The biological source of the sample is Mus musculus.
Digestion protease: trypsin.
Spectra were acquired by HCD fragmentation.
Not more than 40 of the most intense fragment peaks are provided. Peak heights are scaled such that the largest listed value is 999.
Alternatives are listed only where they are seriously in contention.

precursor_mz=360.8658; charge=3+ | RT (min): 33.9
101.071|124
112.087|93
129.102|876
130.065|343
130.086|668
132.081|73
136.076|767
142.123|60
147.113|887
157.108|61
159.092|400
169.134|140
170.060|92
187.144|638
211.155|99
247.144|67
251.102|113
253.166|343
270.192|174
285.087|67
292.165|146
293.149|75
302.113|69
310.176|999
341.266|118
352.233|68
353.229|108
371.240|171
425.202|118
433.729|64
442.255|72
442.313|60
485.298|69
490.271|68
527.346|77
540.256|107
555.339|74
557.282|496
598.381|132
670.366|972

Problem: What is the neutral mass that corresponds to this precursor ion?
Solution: Take the m/z, subtract 1.00728, multiply what remains by 3, and you get 1079.576 Da.

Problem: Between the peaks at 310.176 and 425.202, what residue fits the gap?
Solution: Gap: 115.026 | Match: aspartate (D) | Residue mass: 115.027

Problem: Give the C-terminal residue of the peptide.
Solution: Residue: lysine (K).

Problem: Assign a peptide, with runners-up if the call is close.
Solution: TLRVWDYK 0.99

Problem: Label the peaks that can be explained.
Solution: 112.087 is imm R-NH3, 129.102 is y1-H2O, 130.086 is y1-NH3, 136.076 is imm Y, 147.113 is y1, 159.092 is imm W, 187.144 is a2, 270.192 is int(LR), 292.165 is y2-H2O, 293.149 is y2-NH3, 302.113 is int(WD), 310.176 is y2, 353.229 is b3-H2O, 371.240 is b3, 425.202 is y3, 433.729 is y6++, 442.255 is int(RVW), 490.271 is y7++, 555.339 is int(LRVW), 557.282 is int(RVWD)

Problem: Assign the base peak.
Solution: The peak at m/z 310.176 belongs to y2, i.e. the last 2 residues (YK), charge 1+.